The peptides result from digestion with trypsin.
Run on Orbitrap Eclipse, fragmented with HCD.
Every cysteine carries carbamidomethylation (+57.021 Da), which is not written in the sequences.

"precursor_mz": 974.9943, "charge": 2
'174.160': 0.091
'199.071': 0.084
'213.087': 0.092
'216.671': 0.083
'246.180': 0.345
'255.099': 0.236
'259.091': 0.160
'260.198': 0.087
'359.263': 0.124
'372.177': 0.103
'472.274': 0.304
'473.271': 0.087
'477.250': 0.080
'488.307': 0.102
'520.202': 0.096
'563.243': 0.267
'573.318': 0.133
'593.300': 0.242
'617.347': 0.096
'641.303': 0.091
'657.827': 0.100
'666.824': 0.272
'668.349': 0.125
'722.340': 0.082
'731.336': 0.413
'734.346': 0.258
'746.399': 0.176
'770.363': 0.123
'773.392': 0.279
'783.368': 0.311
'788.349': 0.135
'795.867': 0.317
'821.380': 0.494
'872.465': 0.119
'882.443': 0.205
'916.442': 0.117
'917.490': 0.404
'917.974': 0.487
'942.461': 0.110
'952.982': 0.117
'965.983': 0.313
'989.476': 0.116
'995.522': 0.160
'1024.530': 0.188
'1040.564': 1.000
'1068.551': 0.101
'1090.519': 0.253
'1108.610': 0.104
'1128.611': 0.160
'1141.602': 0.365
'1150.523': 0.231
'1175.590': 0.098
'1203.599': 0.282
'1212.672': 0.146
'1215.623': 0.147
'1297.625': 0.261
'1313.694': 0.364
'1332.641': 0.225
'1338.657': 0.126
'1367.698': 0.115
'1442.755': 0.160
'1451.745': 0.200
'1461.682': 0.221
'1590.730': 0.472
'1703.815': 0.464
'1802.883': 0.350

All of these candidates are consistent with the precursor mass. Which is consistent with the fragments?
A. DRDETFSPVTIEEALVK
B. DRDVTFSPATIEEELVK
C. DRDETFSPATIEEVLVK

B
b and y ions matched in the spectrum: 7 for A, 20 for B and 7 for C.

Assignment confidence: 0.99
Matched peaks:
ion	m/z
b(7)	821.380
b(14)	1590.730
b(15)	1703.815
b(13)²⁺	731.336
y(16)²⁺	917.490
b(16)	1802.883
y(2)	246.180
b(14)²⁺	795.867
parent-H2O²⁺	965.983
b(11)	1203.599
b(12)²⁺	666.824
b(6)	734.346
b(10)	1090.519
b(11)-H2O²⁺	593.300
b(12)	1332.641
b(13)	1461.682
y(6)	746.399
y(10)	1128.611
internal EE	259.091
y(3)	359.263
b(9)	989.476
internal IEE	372.177
y(4)	488.307
b(12)-H2O²⁺	657.827
y(5)	617.347
b(13)-H2O²⁺	722.340
Apparently also in the isolation window: LQQELDDLLVDLDHQR [z=2] - y(5) 668.349, y(6) 783.368, y(7) 882.443, y(8) 995.522, b(9) 1068.551, y(9) 1108.610, y(11) 1338.657, y(12) 1451.745